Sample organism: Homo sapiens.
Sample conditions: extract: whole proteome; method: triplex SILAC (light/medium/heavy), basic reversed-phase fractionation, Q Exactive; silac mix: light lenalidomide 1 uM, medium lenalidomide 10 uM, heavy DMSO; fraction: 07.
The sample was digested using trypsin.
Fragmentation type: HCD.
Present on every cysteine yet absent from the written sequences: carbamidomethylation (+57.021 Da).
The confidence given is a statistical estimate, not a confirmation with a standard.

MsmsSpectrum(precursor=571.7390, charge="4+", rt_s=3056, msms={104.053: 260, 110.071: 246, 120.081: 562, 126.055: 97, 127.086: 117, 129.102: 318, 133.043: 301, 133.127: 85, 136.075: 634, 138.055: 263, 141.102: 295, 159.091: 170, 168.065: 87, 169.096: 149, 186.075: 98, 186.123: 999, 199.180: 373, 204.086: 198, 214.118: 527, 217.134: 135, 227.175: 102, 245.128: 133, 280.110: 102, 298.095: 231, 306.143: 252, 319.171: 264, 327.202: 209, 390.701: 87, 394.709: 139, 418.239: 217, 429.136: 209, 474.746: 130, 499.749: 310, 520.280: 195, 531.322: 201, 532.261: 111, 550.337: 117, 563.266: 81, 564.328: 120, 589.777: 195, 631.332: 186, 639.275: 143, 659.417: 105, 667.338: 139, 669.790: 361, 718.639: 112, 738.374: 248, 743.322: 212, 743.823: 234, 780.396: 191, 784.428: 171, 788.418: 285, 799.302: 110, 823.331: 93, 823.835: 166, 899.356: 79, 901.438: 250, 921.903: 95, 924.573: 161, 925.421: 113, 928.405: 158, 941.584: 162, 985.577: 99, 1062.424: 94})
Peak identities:
319.171	y3
418.239	y4
531.322	y5
659.417	y6
474.746	y8(2+)
532.261	y9(2+)
589.777	y10(2+)
669.790	y11(2+)
743.322	y12(2+)
823.331	y13(2+)
928.405	y15(2+)
429.136	b3
639.275	b5
799.302	b6
104.053	imm(M)
110.071	imm(H)
120.081	imm(F)
133.043	imm(C(cam))
743.823	y12(2+) M+1
823.835	y13(2+) M+1
Candidate: MCHPLCFCDDCEKLVSGR
Conf.: 99%
Other candidates: none
Molecular formula: C92H146N28O30S5
Precursor mass error: -4.1 ppm
Explained intensity: 32%
Bond coverage: 11 of 17
Source protein: Ankyrin repeat domain-containing protein 27 (ANKRD27, Q96NW4)
Position in protein: 430-447
Taxon: Homo sapiens
Order not fixed by the main ion series: M1-H3, P4-L5, C11-E12, S16-R18